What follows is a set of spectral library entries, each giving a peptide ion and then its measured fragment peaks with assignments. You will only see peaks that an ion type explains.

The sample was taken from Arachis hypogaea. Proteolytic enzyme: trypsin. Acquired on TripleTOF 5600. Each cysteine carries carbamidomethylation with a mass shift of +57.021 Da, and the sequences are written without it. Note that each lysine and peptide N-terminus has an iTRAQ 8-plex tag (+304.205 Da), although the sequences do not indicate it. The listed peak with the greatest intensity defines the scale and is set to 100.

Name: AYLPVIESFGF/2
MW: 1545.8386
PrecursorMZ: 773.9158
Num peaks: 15
166.084 20 y(1)
205.094 18 y(2)-H2O
223.106 33 y(2)
370.173 18 y(3)
376.246 59 b(1)
457.216 24 y(4)
511.323 16 a(2)
539.308 95 b(2)
624.407 26 a(3)
652.392 100 b(3)
749.451 18 b(4)
848.506 84 b(5)
961.604 19 b(6)
1090.643 30 b(7)
1159.652 27 b(8)-H2O
Conf.: 0.99

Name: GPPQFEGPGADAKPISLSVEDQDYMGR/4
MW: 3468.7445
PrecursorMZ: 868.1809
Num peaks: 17
136.074 19 immonium Y
175.118 17 y(1)
362.230 100 b(1)
459.284 14 b(2)
526.251 57 y(4)
641.266 14 y(5)
684.389 12 b(4)
769.334 18 y(6)
831.470 32 b(5)
931.003 24 b(13)^2+
960.521 19 b(6)
1013.380 15 y(8)
1017.532 14 b(7)
1112.473 19 y(9)
1170.637 14 b(18)-H2O^2+
1199.478 21 y(10)
1227.132 12 y(20)^2+
Conf.: 0.99

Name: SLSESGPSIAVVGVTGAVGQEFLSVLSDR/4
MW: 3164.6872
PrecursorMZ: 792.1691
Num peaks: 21
175.116 44 y(1)
329.183 34 internal VTGA
392.239 22 b(1)
490.263 83 y(4)
505.321 42 b(2)
574.342 22 b(3)-H2O
589.339 100 y(5)
676.358 59 y(6)
703.403 24 b(4)-H2O
721.406 72 b(4)
789.447 37 y(7)
808.432 46 b(5)
865.472 94 b(6)
936.520 57 y(8)
1031.527 37 b(8)-H2O
1049.544 30 b(8)
1065.541 33 y(9)
1144.632 50 b(9)-H2O
1193.619 23 y(10)
1250.625 62 y(11)
1332.727 41 b(11)
Conf.: 0.99

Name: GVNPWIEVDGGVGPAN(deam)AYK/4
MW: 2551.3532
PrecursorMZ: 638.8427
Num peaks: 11
305.216 21 whole tag
362.230 29 b(1)
433.305 20 a(2)
451.322 100 y(1)
461.304 37 b(2)
575.340 97 b(3)
614.388 30 y(2)
672.393 17 b(4)
685.427 15 y(3)
800.453 49 y(4)
1025.560 23 y(7)
Conf.: 0.98

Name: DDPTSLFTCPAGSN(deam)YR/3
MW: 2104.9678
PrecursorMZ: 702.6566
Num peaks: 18
133.042 7 immonium C(cam)
136.074 26 immonium Y
158.094 5 y(1)-NH3
175.118 14 y(1)
189.089 5 internal TS
201.122 6 internal SL
321.156 10 y(2)-NH3
338.184 100 y(2)
420.246 12 b(1)
535.267 80 b(2)
668.296 9 y(6)
715.354 6 b(4)-H2O
733.377 6 b(4)
765.349 18 y(7)
802.383 12 b(5)-H2O
820.409 13 b(5)
905.483 5 a(6)
933.471 9 b(6)
Conf.: 0.99